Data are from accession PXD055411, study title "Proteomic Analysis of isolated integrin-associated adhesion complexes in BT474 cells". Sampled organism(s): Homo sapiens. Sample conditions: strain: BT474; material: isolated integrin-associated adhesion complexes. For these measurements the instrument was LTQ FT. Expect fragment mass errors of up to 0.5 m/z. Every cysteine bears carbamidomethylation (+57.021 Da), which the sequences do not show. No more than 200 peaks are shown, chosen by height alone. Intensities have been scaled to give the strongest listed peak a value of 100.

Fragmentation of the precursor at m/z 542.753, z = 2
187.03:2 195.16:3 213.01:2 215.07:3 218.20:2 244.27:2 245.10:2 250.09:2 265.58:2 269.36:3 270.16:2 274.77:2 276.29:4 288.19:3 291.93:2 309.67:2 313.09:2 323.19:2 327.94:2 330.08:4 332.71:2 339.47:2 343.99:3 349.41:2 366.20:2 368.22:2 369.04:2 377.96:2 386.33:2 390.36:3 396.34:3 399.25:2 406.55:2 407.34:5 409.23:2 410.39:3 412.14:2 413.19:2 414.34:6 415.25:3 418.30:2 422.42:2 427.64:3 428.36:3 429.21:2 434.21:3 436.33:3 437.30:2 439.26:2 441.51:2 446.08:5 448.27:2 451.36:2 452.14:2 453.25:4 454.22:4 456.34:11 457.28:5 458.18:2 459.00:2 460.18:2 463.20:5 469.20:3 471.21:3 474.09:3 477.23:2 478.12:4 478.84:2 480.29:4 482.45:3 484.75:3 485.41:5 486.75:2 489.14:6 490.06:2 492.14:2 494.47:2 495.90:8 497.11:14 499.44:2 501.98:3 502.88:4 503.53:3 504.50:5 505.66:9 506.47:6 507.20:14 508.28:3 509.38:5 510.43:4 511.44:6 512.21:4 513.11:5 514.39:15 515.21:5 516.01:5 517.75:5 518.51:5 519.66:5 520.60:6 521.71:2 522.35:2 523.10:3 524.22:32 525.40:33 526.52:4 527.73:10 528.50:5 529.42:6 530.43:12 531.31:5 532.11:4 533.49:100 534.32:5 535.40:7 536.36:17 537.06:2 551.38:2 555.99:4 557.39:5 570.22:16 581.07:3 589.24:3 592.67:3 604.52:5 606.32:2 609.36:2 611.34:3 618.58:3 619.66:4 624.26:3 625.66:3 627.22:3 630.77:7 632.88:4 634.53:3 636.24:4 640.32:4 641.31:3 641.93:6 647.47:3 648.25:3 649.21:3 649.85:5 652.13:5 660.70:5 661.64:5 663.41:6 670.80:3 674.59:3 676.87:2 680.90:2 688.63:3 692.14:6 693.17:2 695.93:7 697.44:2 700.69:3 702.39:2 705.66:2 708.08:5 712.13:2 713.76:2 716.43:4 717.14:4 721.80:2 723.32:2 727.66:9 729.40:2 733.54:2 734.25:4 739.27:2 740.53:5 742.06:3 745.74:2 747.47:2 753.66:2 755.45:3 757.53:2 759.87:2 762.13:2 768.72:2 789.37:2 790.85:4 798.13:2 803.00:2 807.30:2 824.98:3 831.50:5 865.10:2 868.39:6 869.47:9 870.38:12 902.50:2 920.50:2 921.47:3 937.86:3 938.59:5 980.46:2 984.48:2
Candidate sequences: {"DVDNAYMIK(ox)": "99%"}
Modifications: oxidation on K9; Chemical formula: C46H73N11O17S; Monoisotopic mass: 1083.4907 Da; Intensity explained: 17%; Cleavages seen: 4 of 8; Neutral mass: 1083.491 Da; Order not fixed by the main ion series: D1-V2, N4-A5, Y6-M7, I8-K9
Ion assignments: 276.29 (y2), 570.22 (y4), 870.38 (y7), 215.07 (b2), 330.08 (b3), 497.11 (b5-H2O), 533.49 (precursor-H2O^2+)